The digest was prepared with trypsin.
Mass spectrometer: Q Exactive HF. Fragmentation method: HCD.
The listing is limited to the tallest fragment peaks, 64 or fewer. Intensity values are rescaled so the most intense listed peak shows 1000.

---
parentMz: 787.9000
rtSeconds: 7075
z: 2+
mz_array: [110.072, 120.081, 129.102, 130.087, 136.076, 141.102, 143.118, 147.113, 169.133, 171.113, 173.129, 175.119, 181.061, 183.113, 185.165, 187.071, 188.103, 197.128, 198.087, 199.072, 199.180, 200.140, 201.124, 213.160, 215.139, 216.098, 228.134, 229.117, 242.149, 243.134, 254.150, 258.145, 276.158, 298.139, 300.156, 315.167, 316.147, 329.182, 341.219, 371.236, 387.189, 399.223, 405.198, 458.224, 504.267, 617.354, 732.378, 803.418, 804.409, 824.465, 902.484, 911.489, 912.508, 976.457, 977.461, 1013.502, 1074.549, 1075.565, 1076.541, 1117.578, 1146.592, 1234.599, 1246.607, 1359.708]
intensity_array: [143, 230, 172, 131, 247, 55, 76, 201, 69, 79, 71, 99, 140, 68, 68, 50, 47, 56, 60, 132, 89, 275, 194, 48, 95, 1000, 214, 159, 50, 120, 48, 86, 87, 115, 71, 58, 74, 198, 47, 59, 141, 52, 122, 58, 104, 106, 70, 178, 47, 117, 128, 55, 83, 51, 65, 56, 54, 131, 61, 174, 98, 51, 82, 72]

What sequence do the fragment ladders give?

Since the precursor at m/z 787.9000 has charge 2+, its neutral mass is 1573.785 Da.

With water plus a proton (19.018) as the starting point, the y ladder from the C-terminus reads:
y1 147.113: +128.095 = K
y2 276.158: +129.045 = E
y3 405.198: +129.040 = E
y4 504.267: +99.069 = V
y5 617.354: +113.087 = L/I
y6 732.378: +115.024 = D
y7 803.418: +71.040 = A
y8 902.484: +99.066 = V
y10 1117.578: +215.094 = a gap that could be N + T, or Q + S
y11 1246.607: +129.029 = E
y12 1359.708: +113.101 = L/I
Last y -> MH+ (whole peptide): 215.08 = a gap that could be N + T, or Q + S

b ladder (N-terminus first), start = proton (1.007):
b2 216.098: +215.091 = a gap that could be N + T, or Q + S
b3 329.182: +113.084 = L/I
b4 458.224: +129.042 = E

Putting the steps together: <gap 215.091>LE<gap 215.094>VADLVEEK. This is not a full sequence. Leu and Ile weigh the same, so both are written L.

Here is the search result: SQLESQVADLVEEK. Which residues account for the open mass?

SQ weighs 215.091, for the gap of 215.091.
SQ weighs 215.091, for the gap of 215.094.
Calculated mass 1573.784 Da; observed 1573.785 Da.

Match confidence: very strong
Fragment assignments:
  129.10 y1-H2O+
  130.09 y1-NH3+
  143.12 internal-VA-CO
  147.11 y1+
  171.11 internal-VA
  185.17 internal-LV-CO
  187.07 internal-AD
  188.10 a2+
  198.09 b2-H2O+
  199.07 b2-NH3+
  200.14 internal-QV-CO
  201.12 internal-DL-CO
  213.16 internal-LV
  215.14 internal-LE-CO
  216.10 b2+
  228.13 internal-QV
  229.12 internal-DL
  242.15 internal-QL
  243.13 internal-LE
  258.15 y2-H2O+
  276.16 y2+
  300.16 internal-ADL
  315.17 internal-SQV
  329.18 b3+
  387.19 y3-H2O+
  399.22 internal-VADL
  405.20 y3+
  458.22 b4+
  504.27 y4+
  617.35 y5+
  732.38 y6+
  803.42 y7+
  902.48 y8+
  1013.50 y9-NH3+
  1117.58 y10+
  1246.61 y11+
  1359.71 y12+